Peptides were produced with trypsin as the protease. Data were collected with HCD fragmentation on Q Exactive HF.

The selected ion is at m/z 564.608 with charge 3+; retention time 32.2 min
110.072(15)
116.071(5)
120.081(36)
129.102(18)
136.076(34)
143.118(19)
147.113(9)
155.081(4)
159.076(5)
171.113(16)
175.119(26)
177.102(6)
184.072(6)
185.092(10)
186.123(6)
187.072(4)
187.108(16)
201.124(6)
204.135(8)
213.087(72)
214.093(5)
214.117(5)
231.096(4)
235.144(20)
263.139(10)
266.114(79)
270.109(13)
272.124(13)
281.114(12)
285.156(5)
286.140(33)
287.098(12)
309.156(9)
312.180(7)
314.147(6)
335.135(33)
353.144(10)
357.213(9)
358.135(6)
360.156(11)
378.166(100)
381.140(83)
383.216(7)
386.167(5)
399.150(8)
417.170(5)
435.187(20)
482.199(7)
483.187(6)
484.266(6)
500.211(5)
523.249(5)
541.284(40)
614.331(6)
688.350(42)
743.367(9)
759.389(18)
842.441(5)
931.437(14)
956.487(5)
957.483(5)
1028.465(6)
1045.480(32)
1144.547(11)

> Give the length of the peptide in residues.
Its length is 15 residues.

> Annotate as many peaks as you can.
110.072 imm H | 120.081 imm F | 136.076 imm Y | 143.118 a2 | 171.113 b2 | 175.119 y1 | 272.124 internal GDV | 286.140 b3 | 312.180 y2 | 358.135 internal ND(+57.02)A | 378.166 internal DVY | 383.216 y3 | 386.167 internal VND(+57.02) | 435.187 internal GDVY | 484.266 y4 | 523.249 y9^2+ | 541.284 y5 | 688.350 y6 | 743.367 b7-18 | 759.389 y7 | 931.437 y8 | 1045.480 y9 | 1144.547 y10

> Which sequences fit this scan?
LGDVYVND(+57.02)AFGTAHR
ID confidence: probable

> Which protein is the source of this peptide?
Phosphoglycerate kinase 1 (PGK1, P00559), residues 157 to 171 (not unique: other genes encoding it, 2).